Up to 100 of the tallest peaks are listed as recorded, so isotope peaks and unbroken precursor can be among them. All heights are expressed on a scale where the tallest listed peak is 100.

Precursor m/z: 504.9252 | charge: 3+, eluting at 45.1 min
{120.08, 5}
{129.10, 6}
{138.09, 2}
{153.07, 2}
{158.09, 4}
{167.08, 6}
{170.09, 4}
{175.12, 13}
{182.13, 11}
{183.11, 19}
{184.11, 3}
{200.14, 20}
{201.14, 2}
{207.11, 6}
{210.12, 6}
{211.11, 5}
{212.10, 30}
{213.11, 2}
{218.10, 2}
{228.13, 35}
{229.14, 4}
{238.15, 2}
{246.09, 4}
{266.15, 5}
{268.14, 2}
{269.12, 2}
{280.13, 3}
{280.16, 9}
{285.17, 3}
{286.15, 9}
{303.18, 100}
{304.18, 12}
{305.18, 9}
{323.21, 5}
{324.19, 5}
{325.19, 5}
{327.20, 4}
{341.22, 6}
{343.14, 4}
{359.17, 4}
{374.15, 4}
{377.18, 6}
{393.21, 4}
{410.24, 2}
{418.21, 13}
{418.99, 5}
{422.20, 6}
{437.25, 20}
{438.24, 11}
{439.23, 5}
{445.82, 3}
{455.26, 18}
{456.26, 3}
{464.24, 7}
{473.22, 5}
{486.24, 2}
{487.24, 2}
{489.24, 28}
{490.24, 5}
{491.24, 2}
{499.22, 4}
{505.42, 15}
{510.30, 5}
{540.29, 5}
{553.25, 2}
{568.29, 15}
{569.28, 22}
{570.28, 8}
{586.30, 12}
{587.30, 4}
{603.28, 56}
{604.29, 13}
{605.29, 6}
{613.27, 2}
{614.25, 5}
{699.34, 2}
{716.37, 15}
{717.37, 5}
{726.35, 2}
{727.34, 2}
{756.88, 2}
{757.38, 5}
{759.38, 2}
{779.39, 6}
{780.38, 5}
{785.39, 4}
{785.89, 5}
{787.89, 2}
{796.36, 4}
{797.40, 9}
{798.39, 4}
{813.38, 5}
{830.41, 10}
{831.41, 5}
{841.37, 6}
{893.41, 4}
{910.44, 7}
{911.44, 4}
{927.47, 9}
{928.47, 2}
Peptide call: QVLNMPNLNADQR - 99%
Mods: none
Molecular formula: C62H105N21O21S
Mass error: +1.5 ppm
Bonds covered: 11 of 12
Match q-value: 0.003
Observed mass: 1511.754 Da
Assigned peaks: {"175.12": "y1", "303.18": "y2", "418.21": "y3", "489.24": "y4", "603.28": "y5", "716.37": "y6", "830.41": "y7", "927.47": "y8", "464.24": "y8++", "228.13": "b2", "341.22": "b3", "455.26": "b4", "586.30": "b5", "797.40": "b7", "158.09": "y1-NH3", "285.17": "y2-H2O", "286.15": "y2-NH3", "699.34": "y6-NH3", "813.38": "y7-NH3", "910.44": "y8-NH3", "210.12": "b2-H2O", "211.11": "b2-NH3", "323.21": "b3-H2O", "324.19": "b3-NH3", "437.25": "b4-H2O", "438.24": "b4-NH3", "568.29": "b5-H2O", "569.28": "b5-NH3", "779.39": "b7-H2O", "200.14": "a2", "184.11": "internal-PN-CO", "212.10": "internal-PN", "218.10": "internal-NM-CO", "246.09": "internal-NM", "325.19": "internal-PNL", "327.20": "internal-VLN", "343.14": "internal-NMP", "359.17": "internal-LNM", "439.23": "internal-PNLN", "201.14": "a2 isotope", "213.11": "internal-PN isotope", "229.14": "b2 isotope", "304.18": "y2 isotope", "456.26": "b4 isotope", "490.24": "y4 isotope", "491.24": "y4 2nd isotope", "570.28": "b5-NH3 isotope", "587.30": "b5 isotope", "604.29": "y5 isotope", "605.29": "y5 2nd isotope", "717.37": "y6 isotope", "911.44": "y8-NH3 isotope", "928.47": "y8 isotope"}

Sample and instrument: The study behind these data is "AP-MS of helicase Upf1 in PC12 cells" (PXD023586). Recorded for this sample: organism: Rattus norvegicus; strain: PC12; material: cells; treatment: none (naive); extract: immunoprecipitate, on-bead tryptic digest; mixed pair: Upf1 IP (heavy 18O) and IgG control IP (light 16O). Peptides were produced with trypsin as the protease. How were the spectra acquired? On Q Exactive, using HCD.